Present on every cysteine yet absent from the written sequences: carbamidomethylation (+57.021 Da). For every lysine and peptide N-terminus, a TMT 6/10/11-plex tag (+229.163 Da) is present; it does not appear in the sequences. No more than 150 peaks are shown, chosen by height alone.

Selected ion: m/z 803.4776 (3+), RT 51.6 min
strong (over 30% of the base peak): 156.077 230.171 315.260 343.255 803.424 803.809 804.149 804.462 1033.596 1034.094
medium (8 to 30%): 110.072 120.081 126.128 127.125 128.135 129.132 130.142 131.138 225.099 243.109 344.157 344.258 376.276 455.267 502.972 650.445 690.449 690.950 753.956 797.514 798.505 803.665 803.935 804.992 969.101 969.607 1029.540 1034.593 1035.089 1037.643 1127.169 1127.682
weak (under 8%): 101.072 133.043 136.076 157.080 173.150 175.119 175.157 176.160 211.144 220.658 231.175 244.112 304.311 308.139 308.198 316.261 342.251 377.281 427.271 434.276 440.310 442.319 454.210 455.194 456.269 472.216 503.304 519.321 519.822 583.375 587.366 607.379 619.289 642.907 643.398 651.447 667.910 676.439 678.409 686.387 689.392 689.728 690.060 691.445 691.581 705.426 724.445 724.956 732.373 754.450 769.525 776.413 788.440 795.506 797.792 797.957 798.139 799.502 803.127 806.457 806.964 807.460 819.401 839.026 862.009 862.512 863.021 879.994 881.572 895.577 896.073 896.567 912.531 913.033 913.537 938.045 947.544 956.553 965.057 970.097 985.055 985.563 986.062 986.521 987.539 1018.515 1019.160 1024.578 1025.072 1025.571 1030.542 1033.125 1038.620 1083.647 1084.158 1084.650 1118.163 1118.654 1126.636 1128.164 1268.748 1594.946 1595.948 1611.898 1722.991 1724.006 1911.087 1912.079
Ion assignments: 343.255 = b1, 156.077 = y1, 230.171 = whole tag, 315.260 = a1, 1034.094 = y16^2 iso1, 1033.596 = y16^2, 110.072 = imm(H), 243.109 = y2, 344.157 = y3, 120.081 = imm(F), 690.449 = b8^2, 130.142 = reporter, 129.132 = reporter, 797.514 = b5, 344.258 = b1 iso1, 1034.593 = y16^2 iso2, 127.125 = reporter, 131.138 = reporter, 128.135 = reporter, 126.128 = reporter, 650.445 = b4, 690.950 = b8^2 iso1, 455.267 = PPLF internal, 1029.540 = y9, 1035.089 = y16^2 iso3, 225.099 = y2-18, 969.101 = b13^2, 969.607 = b13^2 iso1, 1127.169 = b16^2, 895.577 = b12^2, 1033.125 = b14^2, 1084.158 = b15^2 iso1, 806.457 = y12^2, 806.964 = y12^2 iso1, 316.261 = a1 iso1, 619.289 = y5, 1030.542 = y9 iso1, 1025.072 = y16-17^2, 795.506 = b10^2, 456.269 = PPLF internal iso1, 583.375 = PQK internal, 455.194 = y4-17, 308.198 = PPL internal, 472.216 = y4, 896.073 = b12^2 iso1, 1083.647 = b15^2, 797.792 = p-17^3, 839.026 = b11^2, 689.392 = y16^3, 691.445 = b8^2 iso2, 211.144 = PL internal, 1118.163 = b16-18^2, 651.447 = b4 iso1, 1025.571 = y16-17^2 iso1, 896.567 = b12^2 iso2, 985.563 = y15^2 iso1, 807.460 = y12^2 iso2, 1611.898 = y12, 879.994 = y13^2, 157.080 = y1 iso1, 689.728 = y16^3 iso1, 819.401 = y7, 440.310 = b2, 1024.578 = y16-18^2, 797.957 = y12-17^2, 231.175 = whole tag iso1, 454.210 = y4-18, 690.060 = y16^3 iso2, 985.055 = y15^2, 101.072 = imm(Q), 732.373 = y6, 244.112 = y2 iso1, 986.062 = y15^2 iso2, 686.387 = PLSLFQ internal
Assignment: IPPLFPQKPLSLFQTSH
P(correct): 99%
PTMs: only the fixed ones; Molecular formula: C110[13C]8H184N24[15N]2O27; Calculated mass: 2407.4033 Da; Precursor mass error: +3.2 ppm; Bonds covered: 12 of 16; Protein's organism: Rattus norvegicus

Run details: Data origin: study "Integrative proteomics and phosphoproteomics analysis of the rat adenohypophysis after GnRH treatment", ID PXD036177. Species: Rattus norvegicus. Recorded for this sample: material: adenohypophysis; multiplexed conditions: negative control and GnRH (gonadorelin) treated. The peptides result from digestion with trypsin. Acquisition: HCD on Q Exactive HF.